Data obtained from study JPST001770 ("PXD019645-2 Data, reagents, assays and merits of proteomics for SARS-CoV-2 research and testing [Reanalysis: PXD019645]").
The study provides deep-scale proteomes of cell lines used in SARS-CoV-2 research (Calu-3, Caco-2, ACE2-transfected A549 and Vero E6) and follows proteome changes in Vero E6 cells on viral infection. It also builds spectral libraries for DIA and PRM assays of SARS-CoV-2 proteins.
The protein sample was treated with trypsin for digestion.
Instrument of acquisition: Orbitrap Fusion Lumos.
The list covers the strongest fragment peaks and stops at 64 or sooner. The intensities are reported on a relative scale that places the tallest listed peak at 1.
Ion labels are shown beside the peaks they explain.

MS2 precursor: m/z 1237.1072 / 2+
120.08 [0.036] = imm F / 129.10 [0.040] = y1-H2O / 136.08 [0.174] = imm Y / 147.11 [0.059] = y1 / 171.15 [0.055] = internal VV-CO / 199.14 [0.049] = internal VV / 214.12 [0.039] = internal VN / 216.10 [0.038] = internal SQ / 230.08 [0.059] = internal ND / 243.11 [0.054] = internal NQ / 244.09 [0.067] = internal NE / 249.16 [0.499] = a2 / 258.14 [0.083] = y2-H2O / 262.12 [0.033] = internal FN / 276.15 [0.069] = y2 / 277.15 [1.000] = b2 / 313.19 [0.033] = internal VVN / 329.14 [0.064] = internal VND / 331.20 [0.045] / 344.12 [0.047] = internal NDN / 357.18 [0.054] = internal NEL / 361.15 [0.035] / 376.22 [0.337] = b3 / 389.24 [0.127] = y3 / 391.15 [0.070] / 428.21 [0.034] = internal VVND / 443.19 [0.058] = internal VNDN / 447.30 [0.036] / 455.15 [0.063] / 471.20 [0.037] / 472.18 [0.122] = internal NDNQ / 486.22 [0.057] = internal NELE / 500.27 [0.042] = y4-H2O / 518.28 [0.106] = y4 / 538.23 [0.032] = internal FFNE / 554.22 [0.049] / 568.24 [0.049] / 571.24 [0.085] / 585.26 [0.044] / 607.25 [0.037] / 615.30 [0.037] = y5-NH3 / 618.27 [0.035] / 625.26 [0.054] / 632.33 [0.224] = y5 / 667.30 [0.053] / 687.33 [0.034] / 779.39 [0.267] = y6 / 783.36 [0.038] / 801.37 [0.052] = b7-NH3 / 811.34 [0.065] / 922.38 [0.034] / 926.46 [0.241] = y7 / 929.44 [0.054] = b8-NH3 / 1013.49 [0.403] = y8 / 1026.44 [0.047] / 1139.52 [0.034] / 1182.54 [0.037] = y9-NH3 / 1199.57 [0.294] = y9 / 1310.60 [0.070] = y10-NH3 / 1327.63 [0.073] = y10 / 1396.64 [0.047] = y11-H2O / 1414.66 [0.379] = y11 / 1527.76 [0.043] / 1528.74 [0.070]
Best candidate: YLVVNDNQISQWSFFNELEK, 99%
PTMs: none
Mass error: +1.5 ppm
Matched intensity: 84%
Precursor neutral mass: 2472.200 Da
Order not shown by the fragments: Y1-L2, V4-I9